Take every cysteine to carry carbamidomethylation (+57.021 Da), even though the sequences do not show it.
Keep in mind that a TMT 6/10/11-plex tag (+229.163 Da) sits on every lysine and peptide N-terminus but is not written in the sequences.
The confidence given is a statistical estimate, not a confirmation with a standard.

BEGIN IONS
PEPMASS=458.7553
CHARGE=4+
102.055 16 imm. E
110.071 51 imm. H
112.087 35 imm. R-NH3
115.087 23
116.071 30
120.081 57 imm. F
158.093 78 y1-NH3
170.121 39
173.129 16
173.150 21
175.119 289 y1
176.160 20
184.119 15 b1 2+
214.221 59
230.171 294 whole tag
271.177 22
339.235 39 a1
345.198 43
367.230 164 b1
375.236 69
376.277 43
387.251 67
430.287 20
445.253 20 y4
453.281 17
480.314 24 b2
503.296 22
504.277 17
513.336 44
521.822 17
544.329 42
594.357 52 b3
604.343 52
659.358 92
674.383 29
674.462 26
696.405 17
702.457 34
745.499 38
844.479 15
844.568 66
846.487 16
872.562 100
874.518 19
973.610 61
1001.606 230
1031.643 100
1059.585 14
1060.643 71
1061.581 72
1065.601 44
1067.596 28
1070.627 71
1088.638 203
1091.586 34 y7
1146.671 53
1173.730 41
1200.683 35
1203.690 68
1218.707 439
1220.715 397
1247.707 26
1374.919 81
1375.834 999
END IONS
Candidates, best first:
  HINFCKEQAAR [0.99]
Mods: only the fixed ones; Elemental formula: C74[13C]8H132N22[15N]2O21S; Calculated mass: 1830.9929 Da; Mass error: -0.4 ppm; Intensity explained: 22%; Bonds covered: 6 of 10; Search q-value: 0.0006; Taxon: Homo sapiens

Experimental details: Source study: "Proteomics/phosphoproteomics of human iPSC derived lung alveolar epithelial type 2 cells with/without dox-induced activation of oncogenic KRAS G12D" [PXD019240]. Sample species: Homo sapiens. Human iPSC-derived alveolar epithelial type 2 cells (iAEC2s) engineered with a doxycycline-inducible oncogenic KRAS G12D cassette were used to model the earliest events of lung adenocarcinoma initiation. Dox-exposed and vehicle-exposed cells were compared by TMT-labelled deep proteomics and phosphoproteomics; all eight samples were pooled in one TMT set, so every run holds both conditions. Recorded for this sample: strain: iPSC line with NKX2-1 GFP and SFTPC tdTomato reporters; material: iPSC-derived alveolar epithelial type 2 cells; genotype: doxycycline-inducible KRAS G12D in AAVS1; extract: whole proteome; tmt mix: doxycycline vs vehicle. Digestion enzyme: trypsin. Spectra were acquired on Q Exactive HF-X. Processing: isotope clusters collapsed and converted to charge 1; other peaks left as measured.